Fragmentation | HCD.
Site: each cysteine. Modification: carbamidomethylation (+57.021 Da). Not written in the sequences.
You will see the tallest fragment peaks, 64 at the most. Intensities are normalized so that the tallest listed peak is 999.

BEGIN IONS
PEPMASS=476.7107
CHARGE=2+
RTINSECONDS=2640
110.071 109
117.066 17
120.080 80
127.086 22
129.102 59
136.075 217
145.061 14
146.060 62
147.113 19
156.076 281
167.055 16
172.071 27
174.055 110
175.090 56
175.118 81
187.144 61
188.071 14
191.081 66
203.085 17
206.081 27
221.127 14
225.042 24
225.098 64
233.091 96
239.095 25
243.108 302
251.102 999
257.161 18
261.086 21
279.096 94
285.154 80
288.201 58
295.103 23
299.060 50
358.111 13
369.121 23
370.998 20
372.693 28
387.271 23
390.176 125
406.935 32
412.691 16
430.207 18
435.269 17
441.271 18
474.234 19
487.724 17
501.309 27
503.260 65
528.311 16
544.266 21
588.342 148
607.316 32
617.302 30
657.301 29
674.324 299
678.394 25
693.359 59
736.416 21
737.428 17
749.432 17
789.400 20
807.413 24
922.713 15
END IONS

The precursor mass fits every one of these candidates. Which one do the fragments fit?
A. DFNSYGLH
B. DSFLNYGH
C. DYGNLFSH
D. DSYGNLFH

C. b and y ions that find a matching peak: 1 for A, 1 for B, 7 for C and 1 for D.

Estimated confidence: 0.99
Explained peaks: 156.08 y1 +H | 243.11 y2 +S | 390.18 y3 +F | 503.26 y4 +L | 617.30 y5 +N | 674.32 y6 +G | 279.10 b2 +DY | 225.10 y2-H2O | 657.30 y6-NH3 | 261.09 b2-H2O | 251.10 a2 | 172.07 internal GN | 285.15 internal GNL | 110.07 Imm-H | 120.08 Imm-F | 136.08 Imm-Y